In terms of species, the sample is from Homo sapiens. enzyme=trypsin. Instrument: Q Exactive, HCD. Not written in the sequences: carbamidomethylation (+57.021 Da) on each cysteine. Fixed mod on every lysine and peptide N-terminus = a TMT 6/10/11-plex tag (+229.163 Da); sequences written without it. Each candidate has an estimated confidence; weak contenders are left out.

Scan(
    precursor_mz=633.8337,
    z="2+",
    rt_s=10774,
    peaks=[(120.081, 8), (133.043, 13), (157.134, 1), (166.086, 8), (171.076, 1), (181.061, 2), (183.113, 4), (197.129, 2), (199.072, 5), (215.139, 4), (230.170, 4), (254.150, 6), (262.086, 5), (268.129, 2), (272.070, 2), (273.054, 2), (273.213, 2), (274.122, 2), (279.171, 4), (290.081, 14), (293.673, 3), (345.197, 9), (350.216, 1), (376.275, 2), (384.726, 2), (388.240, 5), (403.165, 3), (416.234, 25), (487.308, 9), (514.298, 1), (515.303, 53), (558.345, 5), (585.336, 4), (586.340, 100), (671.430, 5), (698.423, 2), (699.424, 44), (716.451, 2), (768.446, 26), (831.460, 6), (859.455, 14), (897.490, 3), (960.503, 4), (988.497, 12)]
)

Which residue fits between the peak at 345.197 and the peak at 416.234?
The observed gap, 71.037, agrees with the residue mass of alanine (A), 71.037.

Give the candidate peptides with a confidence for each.
DAVALCELF
Confidence: 0.99
Other possibilities: none found

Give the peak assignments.
120.08: Imm-F, 133.04: Imm-C(cam), 166.09: y1, 230.17: tag ion, 262.09: int. CE-CO, 272.07: int. CE-H2O, 274.12: int. LC, 279.17: y2, 290.08: int. CE, 345.20: b1, 388.24: a2, 403.17: int. LCE, 416.23: b2, 487.31: a3, 515.30: b3, 558.35: a4, 586.34: b4, 671.43: a5, 699.42: b5, 831.46: a6, 859.46: b6, 960.50: a7, 988.50: b7

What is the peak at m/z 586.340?
m/z 586.340: b4, the first 4 residues (DAVA), charge 1+.

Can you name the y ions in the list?
y1 and y2.

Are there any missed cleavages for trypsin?
It has none.